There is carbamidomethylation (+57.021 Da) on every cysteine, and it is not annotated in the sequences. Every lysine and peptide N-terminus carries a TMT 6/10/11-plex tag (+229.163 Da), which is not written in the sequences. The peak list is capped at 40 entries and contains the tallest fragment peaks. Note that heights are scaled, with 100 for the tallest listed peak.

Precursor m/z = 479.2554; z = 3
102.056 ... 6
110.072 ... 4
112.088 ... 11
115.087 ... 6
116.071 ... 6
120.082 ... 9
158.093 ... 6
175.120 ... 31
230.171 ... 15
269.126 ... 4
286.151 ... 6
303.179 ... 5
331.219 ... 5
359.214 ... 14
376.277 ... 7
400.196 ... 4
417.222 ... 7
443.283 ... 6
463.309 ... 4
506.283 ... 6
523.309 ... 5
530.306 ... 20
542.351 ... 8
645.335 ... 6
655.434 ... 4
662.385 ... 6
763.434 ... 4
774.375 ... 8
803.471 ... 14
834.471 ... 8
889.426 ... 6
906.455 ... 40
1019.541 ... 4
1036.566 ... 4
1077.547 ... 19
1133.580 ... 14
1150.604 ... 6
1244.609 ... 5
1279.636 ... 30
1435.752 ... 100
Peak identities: E immonium = 102.056; R-17 immonium = 112.088; F immonium = 120.082; y1-17 = 158.093; y1 = 175.120; tag ion = 230.171; y2-17 = 286.151; y2 = 303.179; a1 = 331.219; b1 = 359.214; y3-17 = 400.196; y3 = 417.222; b2 = 506.283; y4 = 530.306; y5 = 645.335; b3 = 662.385; y6 = 774.375; b5-17 = 889.426; b5 = 906.455; b6 = 1019.541; y8 = 1077.547; b7 = 1133.580; b8-17 = 1244.609; parent = 1435.752
Call: EFREDLNQR (confidence 99%)
Chemical formula: C58[13C]4H99N18[15N]O20 | Calculated monoisotopic mass: 1434.7418 Da | Error: +1.8 ppm | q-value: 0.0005 | Taxon: Cupriavidus necator | Residues whose order the peaks leave open: none

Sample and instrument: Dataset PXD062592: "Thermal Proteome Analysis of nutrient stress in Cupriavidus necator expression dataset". organism=Cupriavidus necator H16. Conditions of this sample: strain: H16; material: cells. Proteolysis was carried out with trypsin. Note that the instrument was Q Exactive. Charge deconvolution was applied to those fragments whose charge was readable.